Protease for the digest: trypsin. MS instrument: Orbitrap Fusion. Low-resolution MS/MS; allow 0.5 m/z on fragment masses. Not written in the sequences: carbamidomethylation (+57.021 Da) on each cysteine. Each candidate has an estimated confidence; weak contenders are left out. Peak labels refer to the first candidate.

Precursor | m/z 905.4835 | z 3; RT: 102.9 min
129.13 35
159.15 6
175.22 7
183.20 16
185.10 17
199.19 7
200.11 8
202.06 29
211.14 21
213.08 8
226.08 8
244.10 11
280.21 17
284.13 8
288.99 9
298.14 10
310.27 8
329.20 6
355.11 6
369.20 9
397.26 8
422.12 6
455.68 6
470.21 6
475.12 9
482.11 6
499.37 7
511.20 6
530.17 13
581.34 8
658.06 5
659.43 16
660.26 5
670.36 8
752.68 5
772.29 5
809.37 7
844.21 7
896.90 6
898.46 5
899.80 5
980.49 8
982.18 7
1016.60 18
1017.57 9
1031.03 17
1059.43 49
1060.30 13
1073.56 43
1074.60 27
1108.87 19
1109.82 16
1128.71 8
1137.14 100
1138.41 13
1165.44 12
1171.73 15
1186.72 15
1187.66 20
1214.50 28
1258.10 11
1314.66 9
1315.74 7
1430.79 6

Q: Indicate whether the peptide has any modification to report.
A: No.

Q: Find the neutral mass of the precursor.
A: 2713.429 Da, where the mass equals 3 times (m/z − 1.00728).

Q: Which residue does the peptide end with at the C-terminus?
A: Arginine, written R.

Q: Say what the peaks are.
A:
* 1059.43 = y20^2
* 1073.56 = b11 or y10
* 202.06 = b2
* 1108.87 = y21^2
* 1016.60 = y9
* 1031.03 = y19^2
* 185.10 = b2-NH3
* 659.43 = y6
* 1186.72 = y11
* 1165.44 = y22^2
* 369.20 = b4-NH3
* 1314.66 = y12 or y25^2
* 1017.57 = y9 13C
* 581.34 = b6-NH3
* 980.49 = y18^2
* 1128.71 = b22^2
* 175.22 = y1
* 499.37 = b5
* 660.26 = y6 13C
* 899.80 = precursor-H2O^3
* 658.06 = y12^2
* 898.46 = b18^2

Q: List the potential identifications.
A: {"SNSPLVGTSTEIVDKLGPFIEAGVQR": 0.99}

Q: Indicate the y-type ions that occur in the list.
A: y1, y6, y9, y11, y12, y18, y19, y20, y21 and y22.

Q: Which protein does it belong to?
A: Monooxygenase (MSMEG_0702, A0QQC1), residues 259 to 284.

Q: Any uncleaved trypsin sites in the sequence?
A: The peptide has 1, after K15.

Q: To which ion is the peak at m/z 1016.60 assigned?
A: m/z 1016.60 represents y9, namely the last 9 residues (PFIEAGVQR), charge 1+.